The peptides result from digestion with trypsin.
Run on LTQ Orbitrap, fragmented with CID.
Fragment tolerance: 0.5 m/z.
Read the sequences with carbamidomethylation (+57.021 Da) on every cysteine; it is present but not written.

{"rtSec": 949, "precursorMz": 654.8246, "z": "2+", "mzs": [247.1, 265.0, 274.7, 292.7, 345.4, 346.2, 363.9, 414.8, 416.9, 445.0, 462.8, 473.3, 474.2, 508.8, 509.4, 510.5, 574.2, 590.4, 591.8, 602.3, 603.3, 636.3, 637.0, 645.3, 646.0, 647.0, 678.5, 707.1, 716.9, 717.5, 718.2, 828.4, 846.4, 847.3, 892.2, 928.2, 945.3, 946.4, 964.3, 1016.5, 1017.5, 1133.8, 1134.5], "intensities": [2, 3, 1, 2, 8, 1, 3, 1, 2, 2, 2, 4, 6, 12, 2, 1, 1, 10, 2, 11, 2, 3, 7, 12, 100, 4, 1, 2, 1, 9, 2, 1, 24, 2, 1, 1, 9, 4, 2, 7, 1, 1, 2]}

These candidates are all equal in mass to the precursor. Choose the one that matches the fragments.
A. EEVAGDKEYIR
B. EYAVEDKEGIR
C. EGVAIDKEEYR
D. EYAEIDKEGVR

Final answer: B, EYAVEDKEGIR. Matches among the b and y ions: 2 for A, 17 for B, 2 for C and 9 for D.

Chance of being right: 99%
Peak identities: 265.0 (a2); 345.4 (y3); 363.9 (b3); 473.3 (y8++); 474.2 (y4); 508.8 (y9++); 590.4 (y10++); 602.3 (y5); 603.3 (y5 M+1); 646.0 (precursor-H2O++); 707.1 (b6); 717.5 (y6); 846.4 (y7); 847.3 (y7 M+1); 945.3 (y8); 964.3 (b8); 1016.5 (y9); 1017.5 (y9 M+1)